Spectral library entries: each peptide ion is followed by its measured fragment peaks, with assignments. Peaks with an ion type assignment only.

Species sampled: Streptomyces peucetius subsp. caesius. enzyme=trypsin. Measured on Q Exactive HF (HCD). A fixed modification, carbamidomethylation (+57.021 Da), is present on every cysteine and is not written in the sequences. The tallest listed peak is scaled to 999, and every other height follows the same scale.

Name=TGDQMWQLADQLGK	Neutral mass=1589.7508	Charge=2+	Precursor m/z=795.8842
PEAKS
- 129.10 | 999 y1-H2O
- 147.11 | 369 y1
- 159.08 | 380 b2
- 159.09 | 366 imm W
- 185.13 | 315 internal LA
- 186.12 | 335 y2-H2O
- 204.13 | 738 y2
- 242.15 | 276 internal QL
- 244.09 | 678 internal DQ
- 274.10 | 722 b3
- 301.12 | 271 internal GDQ
- 317.22 | 411 y3
- 384.15 | 293 b4-H2O
- 402.16 | 491 b4
- 445.28 | 312 y4
- 560.31 | 522 y5
- 631.34 | 729 y6
- 744.43 | 790 y7
- 855.46 | 622 y8-NH3
- 872.48 | 320 y8
- 1058.57 | 868 y9
- 1189.60 | 336 y10
//
Conf.: 99%